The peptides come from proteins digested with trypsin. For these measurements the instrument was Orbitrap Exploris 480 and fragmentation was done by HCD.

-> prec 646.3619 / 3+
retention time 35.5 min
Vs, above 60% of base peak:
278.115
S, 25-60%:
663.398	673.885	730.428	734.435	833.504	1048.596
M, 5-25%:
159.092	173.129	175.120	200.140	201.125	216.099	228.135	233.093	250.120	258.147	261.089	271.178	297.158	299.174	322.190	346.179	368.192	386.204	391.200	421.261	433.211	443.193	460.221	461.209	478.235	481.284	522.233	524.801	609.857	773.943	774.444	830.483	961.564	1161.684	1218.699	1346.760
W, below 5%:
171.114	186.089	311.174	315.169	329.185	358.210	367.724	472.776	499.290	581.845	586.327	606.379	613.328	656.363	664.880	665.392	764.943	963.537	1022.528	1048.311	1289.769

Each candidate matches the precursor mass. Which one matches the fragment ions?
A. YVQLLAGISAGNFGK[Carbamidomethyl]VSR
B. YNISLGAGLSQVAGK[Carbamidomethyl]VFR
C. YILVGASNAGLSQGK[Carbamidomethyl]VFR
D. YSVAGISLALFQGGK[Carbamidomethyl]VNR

Answer: B
b and y ions with a match: 3 for A, 23 for B, 7 for C and 5 for D.

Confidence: good
Labelled peaks:
ion	m/z
y1	175.120
y2	322.190
y3	421.261
y4	606.379
y5	663.398
y6	734.435
y6++	367.724
y7	833.504
y8	961.564
y8++	481.284
y9	1048.596
y9++	524.801
y10	1161.684
y11	1218.699
y11++	609.857
y13	1346.760
y13++	673.885
y14++	730.428
y15++	773.943
y16++	830.483
b2	278.115
b3	391.200
b4	478.235
y8-NH3++	472.776
y13-H2O++	664.880
y15-H2O++	764.943
b2-NH3	261.089
b4-H2O	460.221
b4-NH3	461.209
a2	250.120
int. LG	171.114
int. IS-CO	173.129
int. GAG	186.089
int. NI-CO	200.140
int. IS	201.125
int. SQ	216.099
int. NI	228.135
int. SLG	258.147
int. NIS-H2O	297.158
int. QVA	299.174
int. LSQ-H2O	311.174
int. NIS	315.169
int. LSQ	329.185
int. GLSQ	386.204
y15++ iso1	774.444